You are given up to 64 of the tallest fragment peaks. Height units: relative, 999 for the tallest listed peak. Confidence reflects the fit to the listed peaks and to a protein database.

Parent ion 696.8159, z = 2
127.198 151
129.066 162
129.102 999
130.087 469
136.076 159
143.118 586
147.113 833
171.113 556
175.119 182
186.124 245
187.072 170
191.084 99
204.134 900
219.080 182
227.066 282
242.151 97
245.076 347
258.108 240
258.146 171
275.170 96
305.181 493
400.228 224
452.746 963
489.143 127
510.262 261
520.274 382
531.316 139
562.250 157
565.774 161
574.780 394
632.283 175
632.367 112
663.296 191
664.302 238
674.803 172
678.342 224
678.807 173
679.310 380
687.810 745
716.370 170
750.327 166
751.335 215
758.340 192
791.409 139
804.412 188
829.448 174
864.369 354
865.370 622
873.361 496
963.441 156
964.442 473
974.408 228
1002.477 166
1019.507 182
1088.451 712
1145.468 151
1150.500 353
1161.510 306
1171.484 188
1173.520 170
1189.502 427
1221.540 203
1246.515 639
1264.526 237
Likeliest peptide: (+42.01)-SDEDLRDTNTGK
How sure: 0.99
Modifications: acetylation on the N-terminus
Elemental formula: C54H89N17O26
Intensity explained: 57%
Backbone bonds with an ion: 10 of 11
From protein: Multiple C2 and transmembrane domain-containing protein 2 (MCTP2, A0A2B4SX07)
Species: Stylophora pistillata
Order not fixed by the main ion series: S1-D2
Assignments: 129.102 is y1-H2O, 452.746 is y8++, 204.134 is y2, 147.113 is y1, 687.810 is parent-H2O++, 1088.451 is b9, 1246.515 is b11, 873.361 is b7, 305.181 is y3, 130.087 is y1-NH3, 1189.502 is b10, 574.780 is y10++, 520.274 is y5, 245.076 is b2, 1161.510 is a10, 227.066 is b2-H2O, 510.262 is y9++, 186.124 is y2-H2O, 974.408 is b8, 758.340 is b6, 1171.484 is b10-H2O, 1019.507 is y9, 1002.477 is y9-NH3, 565.774 is y10-H2O++, 791.409 is y7, 489.143 is b4

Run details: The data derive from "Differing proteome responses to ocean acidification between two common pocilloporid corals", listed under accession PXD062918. Sample from Stylophora pistillata. Sample conditions: material: whole body tissue; treatment: seawater pCO2 ~480 ppm (control); time: 62 days; medium: seawater at 28 C; method: Q Exactive HF, label-free. Peptides were generated by digestion with trypsin. Fragment ions were generated by HCD.